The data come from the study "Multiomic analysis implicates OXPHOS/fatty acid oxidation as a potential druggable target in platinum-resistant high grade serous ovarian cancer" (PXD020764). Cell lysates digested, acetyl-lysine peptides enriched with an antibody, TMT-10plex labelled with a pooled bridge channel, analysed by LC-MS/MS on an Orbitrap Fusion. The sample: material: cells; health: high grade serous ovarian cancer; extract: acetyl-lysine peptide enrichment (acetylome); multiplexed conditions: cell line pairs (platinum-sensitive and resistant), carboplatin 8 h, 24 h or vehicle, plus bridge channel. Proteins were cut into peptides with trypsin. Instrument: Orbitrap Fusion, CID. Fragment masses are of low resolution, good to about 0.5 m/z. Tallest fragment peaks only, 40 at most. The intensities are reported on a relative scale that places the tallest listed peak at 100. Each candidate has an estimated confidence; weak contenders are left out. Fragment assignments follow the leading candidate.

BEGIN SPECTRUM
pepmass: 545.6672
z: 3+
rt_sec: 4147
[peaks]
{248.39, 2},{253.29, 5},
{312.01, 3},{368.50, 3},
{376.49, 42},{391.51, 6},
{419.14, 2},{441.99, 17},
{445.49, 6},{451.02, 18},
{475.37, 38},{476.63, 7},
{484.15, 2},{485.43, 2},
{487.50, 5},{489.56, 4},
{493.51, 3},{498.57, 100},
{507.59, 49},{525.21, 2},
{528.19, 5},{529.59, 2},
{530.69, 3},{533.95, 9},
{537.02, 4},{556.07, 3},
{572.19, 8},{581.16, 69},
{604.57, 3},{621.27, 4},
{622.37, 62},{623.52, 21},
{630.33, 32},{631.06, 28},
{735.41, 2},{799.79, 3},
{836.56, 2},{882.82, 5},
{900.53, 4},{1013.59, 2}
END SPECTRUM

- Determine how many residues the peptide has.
  10 amino acid residues.

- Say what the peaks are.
    376.49 y1 +K(+229.16)
  475.37 y2 +V
  622.37 y3 +F
  735.41 y4 +L
  368.50 y4 2+
  836.56 y5 +T
  419.14 y5 2+
  900.53 b6
  451.02 b6 2+
  1013.59 b7 +L
  507.59 b7 2+
  581.16 b8 2+ +F
  630.33 b9 2+ +V
  441.99 b6-H2O 2+
  498.57 b7-H2O 2+
  623.52 y3 iso1

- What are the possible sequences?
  {"(+229.16)-SQPSK(+42.01)TLFVK(+229.16)": 0.98}

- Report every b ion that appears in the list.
  b6, b7, b8 and b9.

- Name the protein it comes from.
  Nucleolin (NCL, P19338), residues 568 to 577.

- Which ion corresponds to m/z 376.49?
  The peak at m/z 376.49 is y1: the last residue (K), charge 1+.

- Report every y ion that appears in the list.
  y1, y2, y3, y4 and y5.